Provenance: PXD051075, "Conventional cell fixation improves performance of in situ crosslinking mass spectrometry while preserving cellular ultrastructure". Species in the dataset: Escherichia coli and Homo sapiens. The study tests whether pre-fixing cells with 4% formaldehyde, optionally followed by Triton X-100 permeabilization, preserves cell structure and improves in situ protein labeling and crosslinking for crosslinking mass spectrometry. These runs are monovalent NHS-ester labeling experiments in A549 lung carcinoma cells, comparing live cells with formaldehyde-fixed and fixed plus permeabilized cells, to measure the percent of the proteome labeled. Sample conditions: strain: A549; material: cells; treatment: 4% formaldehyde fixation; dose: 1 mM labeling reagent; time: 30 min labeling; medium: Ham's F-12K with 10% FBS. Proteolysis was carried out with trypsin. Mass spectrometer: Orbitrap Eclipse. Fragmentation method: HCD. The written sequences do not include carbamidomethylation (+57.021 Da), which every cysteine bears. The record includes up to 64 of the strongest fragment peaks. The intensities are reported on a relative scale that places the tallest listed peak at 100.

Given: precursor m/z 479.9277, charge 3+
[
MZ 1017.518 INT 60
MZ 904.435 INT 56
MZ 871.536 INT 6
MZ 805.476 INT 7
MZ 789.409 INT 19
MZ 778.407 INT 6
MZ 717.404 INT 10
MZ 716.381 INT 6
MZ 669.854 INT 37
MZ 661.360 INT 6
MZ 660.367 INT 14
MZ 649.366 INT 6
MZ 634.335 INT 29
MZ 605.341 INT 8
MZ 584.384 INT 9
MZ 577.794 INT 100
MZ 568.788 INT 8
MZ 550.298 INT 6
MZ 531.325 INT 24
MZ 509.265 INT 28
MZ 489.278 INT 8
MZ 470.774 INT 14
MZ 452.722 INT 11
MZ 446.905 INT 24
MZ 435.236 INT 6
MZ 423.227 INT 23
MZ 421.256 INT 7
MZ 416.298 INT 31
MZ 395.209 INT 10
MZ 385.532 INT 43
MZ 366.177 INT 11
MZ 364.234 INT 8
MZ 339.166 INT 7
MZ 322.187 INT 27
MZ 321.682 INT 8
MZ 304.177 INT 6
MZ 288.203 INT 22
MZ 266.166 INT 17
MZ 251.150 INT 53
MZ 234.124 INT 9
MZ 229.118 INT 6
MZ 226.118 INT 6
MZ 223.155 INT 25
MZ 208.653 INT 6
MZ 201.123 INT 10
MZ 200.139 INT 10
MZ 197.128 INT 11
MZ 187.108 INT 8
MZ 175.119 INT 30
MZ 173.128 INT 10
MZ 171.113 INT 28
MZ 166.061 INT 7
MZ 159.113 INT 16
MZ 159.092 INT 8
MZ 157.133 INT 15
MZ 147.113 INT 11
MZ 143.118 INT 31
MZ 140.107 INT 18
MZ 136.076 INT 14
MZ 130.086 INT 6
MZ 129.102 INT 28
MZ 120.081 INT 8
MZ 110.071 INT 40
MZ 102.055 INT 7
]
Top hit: VALHLDEEDKLR
Reliability: 99%
Molecular formula: C62H104N18O21 | Precursor mass error: -0.7 ppm | Explained intensity: 76% | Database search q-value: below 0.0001 | From protein: Kynureninase (KYNU, Q16719) | Position in protein: 29-40 | Taxon: Homo sapiens | Neutral mass: 1436.761 Da | Order not fixed by the main ion series: none
Identified fragments: immonium E (102.055), immonium H (110.071), a2 (143.118), b2 (171.113), y1 (175.119), y3-NH3^2 (200.139), internal LD-CO (201.123), y3^2 (208.653), internal LH-CO (223.155), internal LD (229.118), internal LH (251.150), y4^2 (266.166), y2 (288.203), y5-H2O^2 (321.682), internal ALH (322.187), internal LHL (364.234), internal HLD (366.177), y9^3 (385.532), y6^2 (395.209), y3 (416.298), b4 (421.256), y10^3 (423.227), y11^3 (446.905), y7^2 (452.722), y8^2 (509.265), y4 (531.325), y9-H2O^2 (568.788), y9^2 (577.794), y10^2 (634.335), b6 (649.366), y5 (660.367), y11^2 (669.854), b7 (778.407), y6 (789.409), y7 (904.435), y8 (1017.518)